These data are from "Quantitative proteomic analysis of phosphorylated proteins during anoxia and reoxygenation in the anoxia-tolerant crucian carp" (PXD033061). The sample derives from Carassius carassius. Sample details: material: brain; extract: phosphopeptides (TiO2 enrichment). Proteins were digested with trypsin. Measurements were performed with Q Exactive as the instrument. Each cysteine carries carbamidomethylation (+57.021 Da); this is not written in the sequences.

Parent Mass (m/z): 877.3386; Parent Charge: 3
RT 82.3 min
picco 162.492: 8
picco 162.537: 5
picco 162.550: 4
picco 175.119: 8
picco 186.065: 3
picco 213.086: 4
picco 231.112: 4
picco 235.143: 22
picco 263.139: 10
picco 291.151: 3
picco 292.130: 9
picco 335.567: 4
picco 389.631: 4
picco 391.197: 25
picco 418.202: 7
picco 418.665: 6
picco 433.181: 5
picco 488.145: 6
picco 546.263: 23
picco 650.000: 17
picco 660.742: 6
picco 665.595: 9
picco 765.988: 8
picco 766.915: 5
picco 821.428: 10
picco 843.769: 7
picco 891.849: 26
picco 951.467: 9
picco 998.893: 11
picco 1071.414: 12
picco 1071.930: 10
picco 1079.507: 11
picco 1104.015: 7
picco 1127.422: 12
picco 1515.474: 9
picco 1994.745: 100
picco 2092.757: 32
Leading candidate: VYQFPDCDS[Phospho]DEDEEFKQQDR
ID confidence: strong
Runners-up: none in contention
Chemical formula: C107H153N28O46PS | Calculated monoisotopic mass: 2628.9952 Da | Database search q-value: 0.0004
Peak labels: {"y1+": 175.119, "y3+": 418.202, "y4+": 546.263, "y6+": 821.428, "y8+": 1079.507, "y16+": 2092.757, "b2+": 263.139, "b3+": 391.197, "y14-H3PO4++": 891.849, "y16-H3PO4+": 1994.745, "y17-H3PO4++": 1071.414, "a2+": 235.143, "internal-PD": 213.086, "internal-YQ": 292.130, "internal-PDCD": 488.145}